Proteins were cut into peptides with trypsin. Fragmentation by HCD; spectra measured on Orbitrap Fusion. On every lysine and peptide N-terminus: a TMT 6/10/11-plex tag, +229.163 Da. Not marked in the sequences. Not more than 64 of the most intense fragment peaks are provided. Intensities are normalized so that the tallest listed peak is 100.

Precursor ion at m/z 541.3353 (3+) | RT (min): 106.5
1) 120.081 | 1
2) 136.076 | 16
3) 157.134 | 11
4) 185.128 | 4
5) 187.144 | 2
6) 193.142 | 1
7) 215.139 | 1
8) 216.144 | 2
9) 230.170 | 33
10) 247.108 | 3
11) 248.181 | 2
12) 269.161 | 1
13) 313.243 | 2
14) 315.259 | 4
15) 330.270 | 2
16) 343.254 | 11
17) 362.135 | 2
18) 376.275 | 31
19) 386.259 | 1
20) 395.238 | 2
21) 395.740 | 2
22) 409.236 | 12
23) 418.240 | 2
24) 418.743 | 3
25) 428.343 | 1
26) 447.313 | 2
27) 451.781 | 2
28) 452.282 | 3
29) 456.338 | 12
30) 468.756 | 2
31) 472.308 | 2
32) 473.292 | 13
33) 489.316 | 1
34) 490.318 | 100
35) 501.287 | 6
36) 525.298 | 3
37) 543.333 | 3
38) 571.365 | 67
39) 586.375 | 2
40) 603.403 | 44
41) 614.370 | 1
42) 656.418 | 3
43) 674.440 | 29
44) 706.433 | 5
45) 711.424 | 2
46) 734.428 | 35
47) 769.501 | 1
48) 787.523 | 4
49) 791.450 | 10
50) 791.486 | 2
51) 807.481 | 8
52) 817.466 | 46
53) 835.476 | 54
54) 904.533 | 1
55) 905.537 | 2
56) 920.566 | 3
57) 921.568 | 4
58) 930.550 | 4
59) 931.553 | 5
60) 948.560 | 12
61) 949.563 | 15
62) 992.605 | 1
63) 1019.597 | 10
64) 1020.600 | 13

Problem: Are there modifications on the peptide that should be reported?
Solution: Nope.

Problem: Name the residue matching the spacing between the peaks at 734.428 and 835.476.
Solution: The gap equals 101.048 and corresponds to threonine (T), which has a residue mass of 101.048.

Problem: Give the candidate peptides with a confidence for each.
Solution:
- LLDYTLAINK (0.99)

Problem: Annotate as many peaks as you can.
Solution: 376.275 (y1 +K), 490.318 (y2 +N), 603.403 (y3 +I), 674.440 (y4 +A), 787.523 (y5 +L), 343.254 (b1 +L), 456.338 (b2 +L), 571.365 (b3 +D), 734.428 (b4 +Y), 835.476 (b5 +T), 948.560 (b6 +L), 1019.597 (b7 +A), 472.308 (y2-H2O), 473.292 (y2-NH3), 586.375 (y3-NH3), 817.466 (b5-H2O), 930.550 (b6-H2O), 315.259 (a1), 428.343 (a2), 706.433 (a4), 807.481 (a5), 920.566 (a6), 157.134 (int(LA-CO)), 185.128 (int(LA)), 187.144 (int(TL-CO)), 215.139 (int(TL)), 136.076 (imm(Y)), 230.170 (tag ion), 931.553 (b6-H2O iso1)

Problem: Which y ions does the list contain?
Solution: y1, y2, y3, y4 and y5.

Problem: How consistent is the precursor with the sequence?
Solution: Error -1.0 ppm vs. calculated m/z 541.3358.

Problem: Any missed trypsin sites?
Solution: Missed sites: 0.